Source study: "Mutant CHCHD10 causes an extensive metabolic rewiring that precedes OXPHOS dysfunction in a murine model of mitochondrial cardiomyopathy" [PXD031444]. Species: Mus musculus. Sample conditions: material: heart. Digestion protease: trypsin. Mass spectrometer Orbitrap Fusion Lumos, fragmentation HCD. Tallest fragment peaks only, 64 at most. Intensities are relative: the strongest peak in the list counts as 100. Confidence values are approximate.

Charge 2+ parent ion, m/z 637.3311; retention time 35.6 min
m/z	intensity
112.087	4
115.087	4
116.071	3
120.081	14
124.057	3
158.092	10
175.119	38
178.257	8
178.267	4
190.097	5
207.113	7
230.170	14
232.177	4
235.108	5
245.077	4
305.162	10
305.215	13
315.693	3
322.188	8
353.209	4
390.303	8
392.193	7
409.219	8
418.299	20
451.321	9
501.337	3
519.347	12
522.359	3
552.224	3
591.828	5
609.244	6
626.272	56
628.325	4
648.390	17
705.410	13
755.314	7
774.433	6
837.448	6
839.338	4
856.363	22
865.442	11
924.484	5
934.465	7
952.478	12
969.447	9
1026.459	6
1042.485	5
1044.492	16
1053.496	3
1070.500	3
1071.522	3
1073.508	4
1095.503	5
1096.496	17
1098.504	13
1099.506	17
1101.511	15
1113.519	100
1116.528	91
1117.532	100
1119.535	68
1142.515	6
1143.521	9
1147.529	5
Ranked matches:
  [TMTpro]-LTEGC[Carbamidomethyl]SFR | secure, 99%
Elemental formula: C48[13C]7H89N13[15N]2O17S; Precursor mass error: +1.5 ppm; Matched intensity: 36%; Backbone bonds with an ion: 7 of 7; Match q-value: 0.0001; Residues whose order the peaks leave open: none
Marked peaks:
112.087	4	R-NH3 immonium
115.087	4	?
116.071	3	?
120.081	14	F immonium
124.057	3	?
158.092	10	y1-NH3
175.119	38	y1
178.257	8	?
178.267	4	?
190.097	5	?
207.113	7	?
230.170	14	?
232.177	4	?
235.108	5	?
245.077	4	?
305.162	10	y2-NH3
305.215	13	tag ion
315.693	3	?
322.188	8	y2
353.209	4	?
390.303	8	a1
392.193	7	y3-NH3
409.219	8	y3
418.299	20	b1
451.321	9	?
501.337	3	b2-H2O
519.347	12	b2
522.359	3	?
552.224	3	y4-NH3
591.828	5	?
609.244	6	y5-NH3
626.272	56	y5
628.325	4	prec-H2O++
648.390	17	b3
705.410	13	b4
755.314	7	y6
774.433	6	?
837.448	6	a5
839.338	4	y7-NH3
856.363	22	y7
865.442	11	b5
924.484	5	a6
934.465	7	b6-H2O
952.478	12	b6
969.447	9	?
1026.459	6	?
1042.485	5	?
1044.492	16	?
1053.496	3	?
1070.500	3	?
1071.522	3	?
1073.508	4	?
1095.503	5	?
1096.496	17	?
1098.504	13	?
1099.506	17	?
1101.511	15	?
1113.519	100	?
1116.528	91	?
1117.532	100	?
1119.535	68	?
1142.515	6	?
1143.521	9	?
1147.529	5	?